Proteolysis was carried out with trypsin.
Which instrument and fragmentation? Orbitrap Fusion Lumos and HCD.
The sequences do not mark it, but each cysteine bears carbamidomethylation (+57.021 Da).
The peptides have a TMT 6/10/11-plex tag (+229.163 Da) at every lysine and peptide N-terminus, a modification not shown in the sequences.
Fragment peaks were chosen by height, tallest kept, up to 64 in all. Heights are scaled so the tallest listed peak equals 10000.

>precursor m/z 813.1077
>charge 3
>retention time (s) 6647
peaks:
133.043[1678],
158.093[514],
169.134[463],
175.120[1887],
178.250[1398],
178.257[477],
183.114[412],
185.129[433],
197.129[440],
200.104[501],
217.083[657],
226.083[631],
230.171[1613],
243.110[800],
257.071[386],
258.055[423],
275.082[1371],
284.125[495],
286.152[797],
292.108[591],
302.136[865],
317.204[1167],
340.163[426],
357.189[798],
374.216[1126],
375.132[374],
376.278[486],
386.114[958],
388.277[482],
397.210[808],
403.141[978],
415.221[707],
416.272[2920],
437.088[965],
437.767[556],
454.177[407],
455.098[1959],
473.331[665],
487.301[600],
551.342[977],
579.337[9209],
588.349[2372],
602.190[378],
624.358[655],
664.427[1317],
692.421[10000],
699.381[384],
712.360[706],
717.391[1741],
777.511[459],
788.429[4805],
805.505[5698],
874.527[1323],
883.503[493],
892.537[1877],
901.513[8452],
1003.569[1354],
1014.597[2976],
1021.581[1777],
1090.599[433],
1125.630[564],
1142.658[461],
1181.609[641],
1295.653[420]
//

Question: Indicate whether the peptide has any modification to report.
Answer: None.

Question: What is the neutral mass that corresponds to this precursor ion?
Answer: Evaluating 3 × (m/z − 1.00728) gives 2436.301 Da.

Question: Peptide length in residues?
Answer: A total of 19 residues.

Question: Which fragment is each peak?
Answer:
133.043,immonium C(cam)
158.093,y1-NH3
175.120,y1
185.129,int(IA)
200.104,int(AQ)
217.083,int(SE)
230.171,intact tag
243.110,int(NQ)
275.082,int(CN)
284.125,int(AET-H2O)
286.152,y2-NH3
302.136,int(AET)
317.204,b1
357.189,y3-NH3
374.216,y3
388.277,a2
403.141,int(CNQ)
415.221,int(IAET)
416.272,b2
487.301,y4
551.342,a3
579.337,b3
588.349,y5
664.427,a4
692.421,b4
699.381,y6-H2O
717.391,y6
777.511,a5
788.429,y7
805.505,b5
874.527,b6-H2O
883.503,y8-H2O
892.537,b6
901.513,y8
1003.569,b7-H2O
1014.597,y9
1021.581,b7
1125.630,y10-NH3
1142.658,y10
1181.609,b8
1295.653,b9

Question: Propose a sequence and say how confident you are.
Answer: {"SVYIISECNQIIAETIAQR": 0.99}

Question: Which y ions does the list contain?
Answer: y1, y3, y4, y5, y6, y7, y8, y9 and y10.

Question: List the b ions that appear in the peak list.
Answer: b1, b2, b3, b4, b5, b6, b7, b8 and b9.

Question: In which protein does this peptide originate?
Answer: DUF2179 domain-containing protein (Dhaf_2267, B8FST7), residues 215 to 233.

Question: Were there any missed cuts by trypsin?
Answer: None were missed.